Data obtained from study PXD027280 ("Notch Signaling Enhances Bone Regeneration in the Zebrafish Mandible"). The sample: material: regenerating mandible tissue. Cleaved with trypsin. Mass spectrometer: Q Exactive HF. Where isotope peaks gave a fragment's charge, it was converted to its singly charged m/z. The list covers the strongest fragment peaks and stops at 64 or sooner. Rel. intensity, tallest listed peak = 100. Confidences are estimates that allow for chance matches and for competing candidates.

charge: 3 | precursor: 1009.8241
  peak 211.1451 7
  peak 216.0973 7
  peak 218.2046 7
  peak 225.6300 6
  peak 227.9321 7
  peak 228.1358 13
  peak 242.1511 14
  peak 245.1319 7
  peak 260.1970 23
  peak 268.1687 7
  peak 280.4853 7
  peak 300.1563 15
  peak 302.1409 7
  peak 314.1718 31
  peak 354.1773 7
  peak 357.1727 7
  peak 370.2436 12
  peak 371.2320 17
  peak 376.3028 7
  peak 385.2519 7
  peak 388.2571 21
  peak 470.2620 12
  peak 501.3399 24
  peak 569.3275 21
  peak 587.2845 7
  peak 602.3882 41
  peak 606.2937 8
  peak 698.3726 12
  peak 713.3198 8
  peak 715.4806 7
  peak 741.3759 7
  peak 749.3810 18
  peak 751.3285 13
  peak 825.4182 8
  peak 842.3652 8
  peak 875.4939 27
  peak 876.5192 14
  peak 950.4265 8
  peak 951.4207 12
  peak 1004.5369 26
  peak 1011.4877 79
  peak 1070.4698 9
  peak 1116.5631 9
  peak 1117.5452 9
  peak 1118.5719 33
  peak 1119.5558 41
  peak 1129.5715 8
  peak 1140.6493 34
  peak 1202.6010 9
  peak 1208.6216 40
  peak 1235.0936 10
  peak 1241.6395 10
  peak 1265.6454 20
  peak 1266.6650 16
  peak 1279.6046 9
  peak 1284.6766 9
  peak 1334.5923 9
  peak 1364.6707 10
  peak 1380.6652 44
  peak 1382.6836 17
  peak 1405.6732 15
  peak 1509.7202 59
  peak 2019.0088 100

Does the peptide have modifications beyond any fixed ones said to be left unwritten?
Yes. Modification(s): carbamidomethylation on C21.

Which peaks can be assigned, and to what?
260.1970  y_2
388.2571  y_3
501.3399  y_4
602.3882  y_5
715.4806  y_6
875.4939  y_7
1004.5369  y_8
1118.5719  y_9
1265.6454  y_10
1380.6652  y_11
1509.7202  y_12
1279.6046  y_22++
314.1718  b_3
470.2620  b_5
569.3275  b_6
698.3726  b_7
1405.6732  b_14
370.2436  y_3-H2O
371.2320  y_3-NH3
300.1563  int. AEV

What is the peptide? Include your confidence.
1. LAEVGVESGNYSQALEDFNEC[Carbamidomethyl]LTLQLK | 99%

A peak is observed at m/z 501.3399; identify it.
m/z 501.3399 is due to y_4, that is, the last 4 residues (LQLK), charge 1+.

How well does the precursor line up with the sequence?
Theory gives m/z 1009.8254; the error is then -1.3 ppm.

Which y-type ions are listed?
y2, y3, y4, y5, y6, y7, y8, y9, y10, y11, y12 and y22.

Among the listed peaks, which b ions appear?
b3, b5, b6, b7 and b14.